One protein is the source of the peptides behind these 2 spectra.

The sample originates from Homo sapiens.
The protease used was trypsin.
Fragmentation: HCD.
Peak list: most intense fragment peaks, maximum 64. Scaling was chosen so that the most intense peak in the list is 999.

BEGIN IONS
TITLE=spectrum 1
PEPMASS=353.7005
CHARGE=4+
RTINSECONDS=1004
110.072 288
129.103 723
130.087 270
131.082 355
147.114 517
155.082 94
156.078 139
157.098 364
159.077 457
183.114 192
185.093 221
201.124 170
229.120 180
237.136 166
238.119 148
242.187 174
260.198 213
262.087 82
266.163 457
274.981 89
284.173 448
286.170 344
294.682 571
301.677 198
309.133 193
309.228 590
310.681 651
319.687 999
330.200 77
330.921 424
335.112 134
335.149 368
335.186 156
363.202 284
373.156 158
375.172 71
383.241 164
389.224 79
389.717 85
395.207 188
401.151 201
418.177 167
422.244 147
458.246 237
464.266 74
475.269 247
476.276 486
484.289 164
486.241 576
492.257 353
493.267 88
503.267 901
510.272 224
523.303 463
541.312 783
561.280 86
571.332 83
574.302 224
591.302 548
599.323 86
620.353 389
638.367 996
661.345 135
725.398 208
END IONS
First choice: LKM(ox)NIASPGTVHK - very strong
Ions assigned:
| m/z | ion |
|---|---|
| 110.07 | immonium H |
| 129.10 | y1-H2O |
| 130.09 | y1-NH3 |
| 131.08 | int. AS-CO |
| 147.11 | y1 |
| 155.08 | int. PG |
| 157.10 | int. SP-CO |
| 159.08 | int. AS |
| 183.11 | int. TV-H2O |
| 185.09 | int. SP |
| 201.12 | int. TV |
| 237.14 | int. VH |
| 242.19 | b2 |
| 262.09 | int. M(ox)N |
| 266.16 | y2-H2O |
| 284.17 | y2 |
| 310.68 | y6-H2O++ |
| 319.69 | y6++ |
| 363.20 | y7++ |
| 375.17 | int. M(ox)NI |
| 383.24 | y3 |
| 389.22 | b3 |
| 389.72 | y8-H2O++ |
| 395.21 | int. GTVH |
| 475.27 | a4 |
| 484.29 | y4 |
| 486.24 | b4-NH3 |
| 492.26 | int. PGTVH |
| 503.27 | b4 |
| 523.30 | y5-H2O |
| 541.31 | y5 |
| 599.32 | b5-NH3 |
| 620.35 | y6-H2O |
| 638.37 | y6 |
| 725.40 | y7 |

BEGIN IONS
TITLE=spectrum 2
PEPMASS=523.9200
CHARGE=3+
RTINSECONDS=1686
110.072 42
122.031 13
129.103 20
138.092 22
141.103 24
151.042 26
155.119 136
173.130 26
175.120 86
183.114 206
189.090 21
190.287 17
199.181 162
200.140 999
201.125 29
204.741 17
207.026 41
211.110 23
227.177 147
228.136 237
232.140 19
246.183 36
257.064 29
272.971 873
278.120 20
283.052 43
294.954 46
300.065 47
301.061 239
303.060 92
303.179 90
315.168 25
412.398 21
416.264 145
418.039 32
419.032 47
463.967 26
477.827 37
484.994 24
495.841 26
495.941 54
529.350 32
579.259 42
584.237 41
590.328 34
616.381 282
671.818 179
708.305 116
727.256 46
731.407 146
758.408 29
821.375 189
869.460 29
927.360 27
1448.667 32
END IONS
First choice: NLSEEEHN(deam)SIIQR - strong
Ions assigned:
| m/z | ion |
|---|---|
| 110.07 | immonium H |
| 173.13 | int. LS-CO |
| 175.12 | y1 |
| 183.11 | int. LS-H2O |
| 199.18 | int. II-CO |
| 200.14 | a2 |
| 201.13 | int. LS |
| 211.11 | b2-NH3 |
| 227.18 | int. II |
| 228.14 | b2 |
| 303.18 | y2 |
| 315.17 | b3 |
| 416.26 | y3 |
| 529.35 | y4 |
| 616.38 | y5 |
| 671.82 | y11++ |
| 731.41 | y6 |

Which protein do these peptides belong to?
SNF-related serine/threonine-protein kinase (SNRK, Q9NRH2).

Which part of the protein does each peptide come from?
NLSEEEHNSIIQR (289-301), LKMNIASPGTVHK (512-524).

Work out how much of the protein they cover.
A total of 26 of 765 residues (3%).